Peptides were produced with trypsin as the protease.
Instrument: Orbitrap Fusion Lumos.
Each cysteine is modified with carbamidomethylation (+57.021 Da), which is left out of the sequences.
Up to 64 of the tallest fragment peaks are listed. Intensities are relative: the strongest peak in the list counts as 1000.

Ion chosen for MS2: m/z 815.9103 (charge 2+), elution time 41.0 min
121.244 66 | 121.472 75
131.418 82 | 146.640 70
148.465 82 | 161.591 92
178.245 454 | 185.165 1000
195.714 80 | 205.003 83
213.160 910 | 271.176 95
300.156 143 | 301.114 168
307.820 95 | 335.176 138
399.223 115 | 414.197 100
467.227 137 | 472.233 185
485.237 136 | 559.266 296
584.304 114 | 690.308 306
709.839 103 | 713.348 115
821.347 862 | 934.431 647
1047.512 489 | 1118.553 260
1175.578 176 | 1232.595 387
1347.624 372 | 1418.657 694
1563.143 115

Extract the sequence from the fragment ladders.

The neutral mass calculated from the precursor m/z 815.9103 and charge 2+ is 1629.806 Da.

Starting from water plus a proton (19.018), the y series reads from the C-terminus:
y? 335.176: +316.158 = an unassigned stretch
y? 472.233: +137.057 = H
y? 559.266: +87.033 = S
y? 690.308: +131.042 = M
y? 821.347: +131.039 = M
y? 934.431: +113.084 = L/I
y? 1047.512: +113.081 = L/I
y? 1118.553: +71.041 = A
y? 1175.578: +57.025 = G
y? 1232.595: +57.017 = G
y? 1347.624: +115.029 = D
y? 1418.657: +71.033 = A
End of the y ladder to MH+: 212.16 = a gap that fits L/I + V (order open)

b series | from N-terminus | start H+ (1.007):
b2 213.160: +212.153 = a gap that fits L/I + V (order open)
b? 399.223: +186.063 = a gap that fits W, or A + D, or E + G (order open)
b? 584.304: +185.081 = a gap that fits A + N, or G + Q (order open)

Reading, N- to C-terminus: (212.153 Da)ADGGALLMMSH(316.158 Da) (unresolved stretches are given as masses). Leu and Ile weigh the same, so both are written L.

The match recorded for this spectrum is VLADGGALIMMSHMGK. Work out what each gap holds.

- VL: calculated 212.152, observed 212.153
- MGK: calculated 316.157, observed 316.158
Peptide mass: 1629.804 Da (calculated).

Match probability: 99%
Assignments: {"185.165": "a2", "213.160": "b2", "821.347": "y7", "1418.657": "y14", "934.431": "y8", "1047.512": "y9", "1232.595": "y12", "1347.624": "y13", "690.308": "y6", "559.266": "y5", "1118.553": "y10", "472.233": "y4", "1175.578": "y11", "301.114": "internal ADGG", "300.156": "internal LAD", "335.176": "y3", "399.223": "b4", "584.304": "b7", "709.839": "y14(2+)"}